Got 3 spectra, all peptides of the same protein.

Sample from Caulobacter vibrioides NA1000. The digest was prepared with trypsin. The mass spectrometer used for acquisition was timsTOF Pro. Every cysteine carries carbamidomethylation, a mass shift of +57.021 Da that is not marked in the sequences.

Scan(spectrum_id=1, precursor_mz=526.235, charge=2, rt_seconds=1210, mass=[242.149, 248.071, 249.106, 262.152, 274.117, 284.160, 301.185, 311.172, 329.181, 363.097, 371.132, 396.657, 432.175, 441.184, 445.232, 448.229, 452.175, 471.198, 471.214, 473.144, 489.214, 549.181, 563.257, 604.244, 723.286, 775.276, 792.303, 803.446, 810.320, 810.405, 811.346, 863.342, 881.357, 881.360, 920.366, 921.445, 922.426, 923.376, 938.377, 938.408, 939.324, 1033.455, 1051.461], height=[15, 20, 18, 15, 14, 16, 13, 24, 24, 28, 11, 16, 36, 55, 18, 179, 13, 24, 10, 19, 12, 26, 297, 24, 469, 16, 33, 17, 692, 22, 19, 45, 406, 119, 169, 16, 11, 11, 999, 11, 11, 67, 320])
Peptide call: LGASCDWSR
Estimated probability: 99%
Fragment matches: y8 at 938.377, y6 at 810.320, y5 at 723.286, y7 at 881.357, parent at 1051.461, y4 at 563.257, y3 at 448.229, y8-H2O at 920.366, y7(2+) at 441.184, y7-H2O at 863.342, y7-H2O(2+) at 432.175, y6-H2O at 792.303, internal SCD at 363.097, b4-H2O at 311.172, b4 at 329.181, b5-H2O at 471.198, b6 at 604.244, internal SC at 248.071, y6-H2O(2+) at 396.657, y2 at 262.152, b3 at 242.149, internal WS at 274.117, a4 at 301.185, b5 at 489.214

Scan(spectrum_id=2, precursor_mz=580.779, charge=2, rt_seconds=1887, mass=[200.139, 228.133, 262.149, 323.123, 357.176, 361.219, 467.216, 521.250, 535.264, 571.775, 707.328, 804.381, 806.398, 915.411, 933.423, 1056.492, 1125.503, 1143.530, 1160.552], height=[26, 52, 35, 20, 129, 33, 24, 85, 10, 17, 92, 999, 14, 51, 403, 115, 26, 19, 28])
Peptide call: NIEPWCVSR
Estimated probability: 99%
Fragment matches: y6 at 804.381, y7 at 933.423, b3 at 357.176, y5 at 707.328, y4 at 521.250, b2 at 228.133, y7-H2O at 915.411, y2 at 262.149, y3 at 361.219, parent at 1160.552, a2 at 200.139, y7(2+) at 467.216, parent-H2O(2+) at 571.775

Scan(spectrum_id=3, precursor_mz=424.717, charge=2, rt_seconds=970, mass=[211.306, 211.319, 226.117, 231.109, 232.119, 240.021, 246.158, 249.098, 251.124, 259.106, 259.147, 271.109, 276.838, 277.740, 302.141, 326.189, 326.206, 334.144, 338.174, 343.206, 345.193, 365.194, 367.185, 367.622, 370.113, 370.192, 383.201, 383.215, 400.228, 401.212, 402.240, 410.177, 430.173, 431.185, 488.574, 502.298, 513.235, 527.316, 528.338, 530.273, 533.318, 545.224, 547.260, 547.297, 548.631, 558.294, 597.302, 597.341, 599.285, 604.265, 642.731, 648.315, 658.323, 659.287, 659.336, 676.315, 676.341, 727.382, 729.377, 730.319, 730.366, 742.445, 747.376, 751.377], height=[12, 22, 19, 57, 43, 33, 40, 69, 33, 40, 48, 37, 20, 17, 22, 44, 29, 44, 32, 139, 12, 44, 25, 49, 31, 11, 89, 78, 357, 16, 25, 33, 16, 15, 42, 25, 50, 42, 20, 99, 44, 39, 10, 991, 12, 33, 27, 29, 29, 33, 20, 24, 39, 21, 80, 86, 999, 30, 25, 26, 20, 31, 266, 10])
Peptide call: TAEFGPAR
Estimated probability: 99%
Fragment matches: y6 at 676.341, y5 at 547.297, y4 at 400.228, y7 at 747.376, y3 at 343.206, y5-NH3 at 530.273, y4-NH3 at 383.201, y2 at 246.158, y6-H2O at 658.323, y7-H2O at 729.377, internal GPA at 226.117, b4-H2O at 431.185

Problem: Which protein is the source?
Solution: Valine--tRNA ligase (valS, Q9A8N3).

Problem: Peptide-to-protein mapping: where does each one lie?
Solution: LGASCDWSR (133-141), NIEPWCVSR (417-425), TAEFGPAR (721-728).

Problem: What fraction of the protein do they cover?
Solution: 26 of 906 residues covered (3%).